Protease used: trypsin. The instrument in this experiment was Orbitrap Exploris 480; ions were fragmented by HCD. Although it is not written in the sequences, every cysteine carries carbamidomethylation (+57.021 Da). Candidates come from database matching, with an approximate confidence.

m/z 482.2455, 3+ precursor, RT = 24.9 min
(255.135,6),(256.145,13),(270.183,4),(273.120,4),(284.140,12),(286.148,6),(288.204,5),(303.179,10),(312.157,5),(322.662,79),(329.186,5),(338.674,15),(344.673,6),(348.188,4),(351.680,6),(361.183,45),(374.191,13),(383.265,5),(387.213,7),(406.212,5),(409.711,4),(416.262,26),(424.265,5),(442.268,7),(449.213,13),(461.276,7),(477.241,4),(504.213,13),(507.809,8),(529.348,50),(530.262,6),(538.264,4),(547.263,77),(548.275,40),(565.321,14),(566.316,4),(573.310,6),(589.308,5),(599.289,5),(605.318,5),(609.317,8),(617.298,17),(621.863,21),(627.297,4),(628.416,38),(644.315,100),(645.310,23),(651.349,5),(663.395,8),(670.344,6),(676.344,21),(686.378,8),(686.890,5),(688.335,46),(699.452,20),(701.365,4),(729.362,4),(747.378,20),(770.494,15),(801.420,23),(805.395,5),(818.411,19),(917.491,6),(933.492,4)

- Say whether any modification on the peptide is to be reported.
  The answer is no.

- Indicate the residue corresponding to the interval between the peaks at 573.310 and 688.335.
  A difference of 115.025 is observed; it matches aspartate (D), residue mass 115.027.

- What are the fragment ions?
  - 361.183: y3 +ADR
- 547.263: y4 +W
- 644.315: y5 +P
- 322.662: y5++
- 442.268: b4
- 573.310: b5 +M
- 688.335: b6 +D
- 344.673: b6++
- 801.420: b7 +L
- 273.120: y2-NH3
- 627.297: y5-NH3
- 256.145: int PW-CO
- 284.140: int PW
- 504.213: int KEMD

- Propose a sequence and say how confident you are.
  * ALKEMDLPWADR (99%)

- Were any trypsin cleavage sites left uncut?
  No cut occurred after K3, so the count is 1.

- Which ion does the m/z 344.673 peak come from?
  Ion b6++ is the peak at m/z 344.673: the first 6 residues (ALKEMD), charge 2+.

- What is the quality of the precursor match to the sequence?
  The calculated m/z is 482.2466, so the error is -2.3 ppm.